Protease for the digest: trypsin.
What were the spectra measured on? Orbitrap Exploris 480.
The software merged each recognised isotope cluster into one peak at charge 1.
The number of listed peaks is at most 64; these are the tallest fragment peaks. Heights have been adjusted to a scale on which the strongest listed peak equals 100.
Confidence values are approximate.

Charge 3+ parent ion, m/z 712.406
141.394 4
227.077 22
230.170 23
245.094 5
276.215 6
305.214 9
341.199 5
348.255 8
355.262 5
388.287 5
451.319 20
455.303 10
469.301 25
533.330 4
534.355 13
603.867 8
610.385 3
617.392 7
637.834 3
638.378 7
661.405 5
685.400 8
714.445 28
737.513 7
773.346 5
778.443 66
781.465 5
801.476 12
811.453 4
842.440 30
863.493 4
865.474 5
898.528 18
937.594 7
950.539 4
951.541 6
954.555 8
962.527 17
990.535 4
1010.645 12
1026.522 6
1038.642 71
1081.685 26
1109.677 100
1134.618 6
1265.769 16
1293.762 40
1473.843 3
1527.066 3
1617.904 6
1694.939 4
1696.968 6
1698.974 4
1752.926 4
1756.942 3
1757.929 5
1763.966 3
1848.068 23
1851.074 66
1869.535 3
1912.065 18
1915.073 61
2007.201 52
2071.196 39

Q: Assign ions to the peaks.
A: 451.319 -> y1 +K[TMTpro], 842.440 -> y4 +PM[Oxidation]M[Oxidation], 1026.522 -> y6 +PS, 737.513 -> b1 +[TMTpro]-K[TMTpro], 937.594 -> b3 +AE, 469.301 -> b3++, 1038.642 -> b4 +T, 1109.677 -> b5 +A, 603.867 -> b6++ +P, 1293.762 -> b7 +S, 534.355 -> y2-CH4SO, 778.443 -> y4-CH4SO, 865.474 -> y5-CH4SO, 962.527 -> y6-CH4SO, 1134.618 -> y8-CH4SO, 638.378 -> b7-H2O++, 1473.843 -> b9-CH4SO, 1010.645 -> a4, 1081.685 -> a5, 1265.769 -> a7, 305.214 -> intact tag

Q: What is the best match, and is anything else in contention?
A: [TMTpro]-K[TMTpro]AETAPSPM[Oxidation]M[Oxidation]K[TMTpro]
Confidence: 0.99

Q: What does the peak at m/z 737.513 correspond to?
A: You are looking at b1 at m/z 737.513, which corresponds to the first residue (K), charge 1+.

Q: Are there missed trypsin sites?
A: The missed-cleavage count is 1, with no cut after K1.

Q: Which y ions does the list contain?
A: y1, y4 and y6.